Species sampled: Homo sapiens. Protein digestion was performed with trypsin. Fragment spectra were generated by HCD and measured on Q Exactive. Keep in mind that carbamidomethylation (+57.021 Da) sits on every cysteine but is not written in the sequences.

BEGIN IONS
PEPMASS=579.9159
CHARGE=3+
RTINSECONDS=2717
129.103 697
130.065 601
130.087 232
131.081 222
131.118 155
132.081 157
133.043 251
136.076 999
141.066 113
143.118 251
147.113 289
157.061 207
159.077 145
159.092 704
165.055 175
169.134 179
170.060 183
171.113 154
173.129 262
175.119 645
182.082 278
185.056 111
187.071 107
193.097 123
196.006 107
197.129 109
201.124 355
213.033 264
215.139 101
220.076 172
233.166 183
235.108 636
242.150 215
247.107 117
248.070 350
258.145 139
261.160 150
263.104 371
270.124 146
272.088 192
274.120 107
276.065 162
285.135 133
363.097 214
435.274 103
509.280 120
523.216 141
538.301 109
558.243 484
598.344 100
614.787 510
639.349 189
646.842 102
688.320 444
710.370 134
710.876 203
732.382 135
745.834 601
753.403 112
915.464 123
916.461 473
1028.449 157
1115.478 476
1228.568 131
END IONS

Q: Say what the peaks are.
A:
129.103  y_1-H2O
745.834  y_12++
614.787  y_10++
558.243  y_9++
1115.478  y_9
688.320  y_11++
248.070  b_2
147.113  y_1
133.043  imm. C(cam)
130.087  y_1-NH3
363.097  b_3
220.076  a_2
1028.449  y_8
523.216  y_4
258.145  y_2-H2O
1228.568  y_10

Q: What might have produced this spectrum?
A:
1. SCDFLSSFRDSCQ(+0.98)K (strong)

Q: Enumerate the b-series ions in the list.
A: b2 and b3.